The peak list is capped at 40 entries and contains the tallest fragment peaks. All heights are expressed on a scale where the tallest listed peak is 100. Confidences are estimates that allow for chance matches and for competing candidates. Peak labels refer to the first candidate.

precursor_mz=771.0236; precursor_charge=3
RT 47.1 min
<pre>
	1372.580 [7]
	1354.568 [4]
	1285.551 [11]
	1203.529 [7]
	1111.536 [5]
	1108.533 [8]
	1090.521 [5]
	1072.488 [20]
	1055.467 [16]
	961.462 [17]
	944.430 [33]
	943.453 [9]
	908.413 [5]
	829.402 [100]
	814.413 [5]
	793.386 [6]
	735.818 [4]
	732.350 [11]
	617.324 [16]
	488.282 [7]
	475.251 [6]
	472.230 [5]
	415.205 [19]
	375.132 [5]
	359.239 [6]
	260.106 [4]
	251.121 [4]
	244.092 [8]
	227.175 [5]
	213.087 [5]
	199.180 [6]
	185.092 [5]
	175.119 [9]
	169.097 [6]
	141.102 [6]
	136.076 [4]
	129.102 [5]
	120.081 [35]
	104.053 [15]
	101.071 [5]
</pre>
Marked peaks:
ion	m/z
y1	175.119
y3	359.239
y4	488.282
y5	617.324
y6	732.350
y7	829.402
y7++	415.205
y8	944.430
y9	1072.488
y10	1203.529
b2	227.175
b9	961.462
b10	1108.533
y9-NH3	1055.467
b8-H2O	814.413
b9-H2O	943.453
b10-H2O	1090.521
a2	199.180
DP-CO internal	185.092
DP internal	213.087
QD internal	244.092
MQ internal	260.106
MQD internal	375.132
immonium Q	101.071
immonium M	104.053
immonium F	120.081
Peptide matches: {"ILAQM[+15.9949]TGTEFMQDPDEEALR": "near certain, 99%"}
Modifications: oxidation on M5; Chemical formula: C97H155N25O36S2; Theoretical neutral mass: 2310.0508 Da; Precursor error: -0.8 ppm; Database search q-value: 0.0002; Source protein: LIM domain-binding protein 3 (LDB3, O75112); Position in protein: 277-296; Species: Homo sapiens; Residues the ladder does not order: A3-E9, A18-L19

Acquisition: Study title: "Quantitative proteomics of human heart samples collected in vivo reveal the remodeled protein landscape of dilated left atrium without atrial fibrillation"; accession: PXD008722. Sample source (organism): Homo sapiens. Recorded for this sample: material: right atrium biopsy; clinical group: mitral valve regurgitation; fraction: 11. Proteolytic enzyme: trypsin. Instrument and fragmentation method: Q Exactive, HCD.